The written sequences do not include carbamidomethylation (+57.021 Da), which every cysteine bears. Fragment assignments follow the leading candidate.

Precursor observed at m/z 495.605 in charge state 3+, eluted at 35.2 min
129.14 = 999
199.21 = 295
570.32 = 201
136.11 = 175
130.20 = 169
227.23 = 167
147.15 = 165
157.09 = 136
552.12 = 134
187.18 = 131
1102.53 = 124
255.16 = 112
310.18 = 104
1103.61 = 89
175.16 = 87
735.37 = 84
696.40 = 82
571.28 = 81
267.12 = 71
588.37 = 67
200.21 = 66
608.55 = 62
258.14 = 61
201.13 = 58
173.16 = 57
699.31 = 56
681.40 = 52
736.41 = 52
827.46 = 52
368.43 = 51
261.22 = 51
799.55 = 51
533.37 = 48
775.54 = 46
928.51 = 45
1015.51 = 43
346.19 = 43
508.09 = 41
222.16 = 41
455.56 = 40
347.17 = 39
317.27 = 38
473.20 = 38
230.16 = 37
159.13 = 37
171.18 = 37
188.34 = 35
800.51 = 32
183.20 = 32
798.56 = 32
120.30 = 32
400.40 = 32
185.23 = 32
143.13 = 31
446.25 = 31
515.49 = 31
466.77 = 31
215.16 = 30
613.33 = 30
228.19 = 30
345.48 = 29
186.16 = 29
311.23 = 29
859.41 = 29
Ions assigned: y1 at 147.15 | y2 at 310.18 | y3 at 473.20 | y4 at 570.32 | y5 at 699.31 | y6 at 827.46 | y7 at 928.51 | y8 at 1015.51 | y9 at 1102.53 | y9(2+) at 552.12 | y10(2+) at 608.55 | b2 at 157.09 | b11(2+) at 588.37 | y5-H2O at 681.40 | a2 or y1-H2O at 129.14 | imm(Y) at 136.11 | y4 M+1 at 571.28 | y9 M+1 at 1103.61
Likeliest peptide: GVIISSTKEPYYK - high
Elemental formula: C69H109N15O21; Calculated mass: 1483.7922 Da

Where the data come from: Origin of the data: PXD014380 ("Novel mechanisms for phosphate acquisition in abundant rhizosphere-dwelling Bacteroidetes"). Species of origin: Flavobacterium sp. 316. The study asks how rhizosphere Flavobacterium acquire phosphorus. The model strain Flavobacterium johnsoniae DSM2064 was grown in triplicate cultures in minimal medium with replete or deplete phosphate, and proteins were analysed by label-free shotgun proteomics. Sample details: strain: DSM2064 (UW101); treatment: phosphate deplete; dose: 50 µM KH2PO4; medium: Minimal A medium with glucose. Proteins were cut into peptides with trypsin. Acquisition instrument: Orbitrap Fusion ETD. Fragment m/z values are accurate only to about 0.5.